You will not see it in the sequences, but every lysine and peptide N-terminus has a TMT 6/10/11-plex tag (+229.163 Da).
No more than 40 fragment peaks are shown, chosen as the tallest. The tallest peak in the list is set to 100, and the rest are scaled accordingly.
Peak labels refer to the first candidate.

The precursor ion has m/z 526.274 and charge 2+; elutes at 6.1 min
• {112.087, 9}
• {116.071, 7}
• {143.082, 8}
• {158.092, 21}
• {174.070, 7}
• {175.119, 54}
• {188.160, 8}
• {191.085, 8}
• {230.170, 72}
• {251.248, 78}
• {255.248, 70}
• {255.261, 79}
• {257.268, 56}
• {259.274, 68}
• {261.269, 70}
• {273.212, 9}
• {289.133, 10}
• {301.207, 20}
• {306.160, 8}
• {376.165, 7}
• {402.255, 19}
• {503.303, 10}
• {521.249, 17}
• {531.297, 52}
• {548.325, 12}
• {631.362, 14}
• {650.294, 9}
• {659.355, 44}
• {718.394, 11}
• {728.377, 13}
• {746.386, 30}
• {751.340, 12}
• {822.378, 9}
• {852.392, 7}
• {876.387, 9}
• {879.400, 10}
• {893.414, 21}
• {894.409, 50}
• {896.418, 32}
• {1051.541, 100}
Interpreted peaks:
175.119	y1 +R
306.160	y2 +M
521.249	y4 +QS
650.294	y5 +E
751.340	y6 +T
301.207	b1 +A
402.255	b2 +T
531.297	b3 +E
659.355	b4 +Q
746.386	b5 +S
158.092	y1-NH3
289.133	y2-NH3
376.165	y3-NH3
728.377	b5-H2O
273.212	a1
503.303	a3
631.362	a4
718.394	a5
1051.541	precursor
112.087	imm. R-NH3
230.170	tag ion
Candidates, best first: {"ATEQSMR": "99%"}
Chemical formula: C39[13C]4H75N12[15N]O15S | Monoisotopic mass: 1050.5331 Da | Intensity explained: 47% | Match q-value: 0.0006 | Source protein: RRM domain-containing protein (KIW84_074274, A0A9D5A092) | Position in protein: 57-63 | Protein's organism: Pisum sativum | Precursor neutral mass: 1050.533 Da | Termini: one end was not made by the enzyme | Order not fixed by the main ion series: none

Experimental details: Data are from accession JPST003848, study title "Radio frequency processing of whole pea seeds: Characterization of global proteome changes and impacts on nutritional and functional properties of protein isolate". The material is from Lathyrus oleraceus subsp. oleraceus. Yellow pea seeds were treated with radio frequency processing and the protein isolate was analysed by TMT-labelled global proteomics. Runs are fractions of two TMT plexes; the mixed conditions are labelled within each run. The sample: material: seed protein isolate. Proteolysis: trypsin. Spectra were acquired on Q Exactive.